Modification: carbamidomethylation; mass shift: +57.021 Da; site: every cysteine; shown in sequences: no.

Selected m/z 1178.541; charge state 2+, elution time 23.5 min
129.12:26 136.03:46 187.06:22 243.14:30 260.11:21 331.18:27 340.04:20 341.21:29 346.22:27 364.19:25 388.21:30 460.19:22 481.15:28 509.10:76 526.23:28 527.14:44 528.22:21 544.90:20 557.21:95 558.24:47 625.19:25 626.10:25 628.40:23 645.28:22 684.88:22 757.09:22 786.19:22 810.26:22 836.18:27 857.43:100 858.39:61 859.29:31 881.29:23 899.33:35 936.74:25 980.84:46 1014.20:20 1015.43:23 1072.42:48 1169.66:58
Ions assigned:
129.12  y1-H2O
136.03  immonium Y
331.18  y3
346.22  b3-H2O
364.19  b3
460.19  y4
509.10  b4-H2O
527.14  b4
557.21  y5
558.24  y5 13C
786.19  b6
881.29  b7-H2O
899.33  b7
1015.43  y10
1072.42  y11
1169.66  precursor-H2O²⁺
Matches:
#1 EAYYMQLEQQGGGSEQPELAK, probability 90%
PTMs: none; Share of listed intensity explained: 47%; Bonds covered: 9 of 20; Protein match: Vacuolar protein sorting-associated protein 72 homolog (YL-1, Q9VKM6); Location: 306-326; Observed mass: 2355.067 Da; Residues the ladder does not order: E1-Y3, M5-Q6, E8-Q10, G12-Q16, L19-K21

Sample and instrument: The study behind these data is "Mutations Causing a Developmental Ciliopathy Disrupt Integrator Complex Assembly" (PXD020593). The study's record names Drosophila melanogaster and Homo sapiens. Experimental condition: strain: S2. Cleaved with trypsin. Analysis was carried out on Orbitrap Fusion. Fragment tolerance: 0.5 m/z.